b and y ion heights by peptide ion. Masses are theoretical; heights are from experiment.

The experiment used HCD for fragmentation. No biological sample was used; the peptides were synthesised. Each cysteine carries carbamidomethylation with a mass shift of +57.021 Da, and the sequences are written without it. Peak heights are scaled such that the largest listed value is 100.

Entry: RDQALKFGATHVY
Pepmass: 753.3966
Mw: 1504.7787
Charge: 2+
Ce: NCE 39
peak_mz: [182.081,272.135,281.150,400.194,418.208,430.243,458.754,471.231,494.272,518.285,519.256,544.796,553.803,584.315,613.325,617.833,647.315,662.860,712.410,859.478,916.500,987.537,1088.585,1225.644]
intensity: [17,80,14,27,28,6,10,37,5,9,6,4,7,100,75,5,3,7,46,9,20,24,16,3]
ann: ["y1","b2","y2","b3","y3","b7^2","b8^2","b4","b9^2","y9^2","y4","b10^2","y10^2","b5","b11^2","y11^2","y6","b12^2","b6","b7","b8","b9","b10","b11"]

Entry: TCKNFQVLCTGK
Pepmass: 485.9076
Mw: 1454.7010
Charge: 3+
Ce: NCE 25
peak_mz: [147.113,204.134,233.110,262.086,289.652,305.182,326.150,339.186,390.179,390.181,403.215,439.713,465.213,476.750,496.255,504.223,576.270,578.297,597.819,651.292,677.365,677.834,779.350,805.424,878.419,952.492,991.503,1066.535]
intensity: [5,6,2,14,14,12,7,5,30,30,2,14,47,5,2,7,1,100,56,8,84,53,17,9,8,3,1,4]
ann: ["y1","y2","y4^2","b2","y5^2","y3","b5^2","y6^2","b6^2","b3","y7^2","b7^2","y4","y8^2","b8^2","b4","b9^2","y5","y10^2","b5","y6","y11^2","b6","y7","b7","y8","b8","y9"]

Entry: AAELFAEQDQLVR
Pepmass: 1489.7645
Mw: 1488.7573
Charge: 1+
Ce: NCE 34
peak_mz: [143.081,175.119,272.124,274.187,385.208,387.271,515.330,532.277,603.314,630.357,732.356,758.416,860.415,887.458,958.495,975.442,1103.500,1105.564,1216.584,1218.648,1315.653,1347.690,1418.727]
intensity: [4,36,15,6,13,7,100,11,11,7,8,25,3,3,5,4,4,3,3,17,1,1,1]
ann: ["b2","y1","b3","y2","b4","y3","y4","b5","b6","y5","b7","y6","b8","y7","y8","b9","b10","y9","b11","y10","b12","y11","y12"]

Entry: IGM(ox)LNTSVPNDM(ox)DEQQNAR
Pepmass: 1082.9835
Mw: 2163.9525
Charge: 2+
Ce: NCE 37
peak_mz: [171.113,175.119,246.156,318.148,360.199,431.232,488.258,545.275,616.316,667.276,745.359,860.386,1007.421,1333.544]
intensity: [17,25,14,100,18,11,16,6,42,5,94,16,13,59]
ann: ["b2","y1","y2","b3","y3","b4","y4","b5","y5","y11^2","y6","y7","y8","y11"]

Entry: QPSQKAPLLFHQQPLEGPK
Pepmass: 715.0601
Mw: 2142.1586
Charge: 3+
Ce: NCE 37
peak_mz: [147.113,226.119,244.166,272.160,301.187,313.151,430.230,517.275,640.366,752.407,752.420,768.425,896.484,1033.542]
intensity: [61,42,50,15,94,18,25,48,100,23,23,19,28,28]
ann: ["y1","b2","y2","y5^2","y3","b3","y4","y9^2","y6","b13^2","y13^2","y7","y8","y9"]

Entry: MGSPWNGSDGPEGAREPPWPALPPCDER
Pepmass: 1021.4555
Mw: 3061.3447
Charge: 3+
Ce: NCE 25
peak_mz: [175.119,304.162,387.166,527.753,673.276,717.845,773.325,924.446,932.357,957.446,1004.934,1053.460,1054.499,1066.005,1123.518,1167.034,1195.545,1242.574,1252.567,1337.631,1345.606,1394.133]
intensity: [19,34,17,25,15,44,98,30,20,22,22,11,100,44,41,18,78,13,71,20,21,19]
ann: ["y1","y2","y6^2","y9^2","b6","y12^2","y6","y16^2","b9","y8","b19^2","b20^2","y9","y19^2","y20^2","y21^2","y22^2","b24^2","y23^2","y11","y24^2","y25^2"]